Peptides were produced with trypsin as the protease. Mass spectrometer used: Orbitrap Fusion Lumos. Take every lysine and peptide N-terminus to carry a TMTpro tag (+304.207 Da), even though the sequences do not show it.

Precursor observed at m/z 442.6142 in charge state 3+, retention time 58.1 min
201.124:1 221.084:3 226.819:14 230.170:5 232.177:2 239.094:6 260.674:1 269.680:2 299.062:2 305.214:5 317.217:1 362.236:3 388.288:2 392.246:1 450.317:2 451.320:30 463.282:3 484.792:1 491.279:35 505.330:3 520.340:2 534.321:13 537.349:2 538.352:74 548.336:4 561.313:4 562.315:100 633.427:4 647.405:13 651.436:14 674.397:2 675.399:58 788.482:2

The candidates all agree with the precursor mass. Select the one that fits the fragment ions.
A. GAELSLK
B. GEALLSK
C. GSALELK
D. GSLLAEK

Option B. Matches among the b and y ions: 5 for A, 9 for B, 2 for C and 2 for D.

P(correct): 0.98
Identified fragments:
451.32 → y1 +K
538.35 → y2 +S
269.68 → y2 2+
651.44 → y3 +L
362.24 → b1 +G
491.28 → b2 +E
562.32 → b3 +A
675.40 → b4 +L
788.48 → b5 +L
520.34 → y2-H2O
260.67 → y2-H2O 2+
633.43 → y3-H2O
317.22 → y3-H2O 2+
463.28 → a2
534.32 → a3
647.41 → a4
201.12 → internal LS
305.21 → tag ion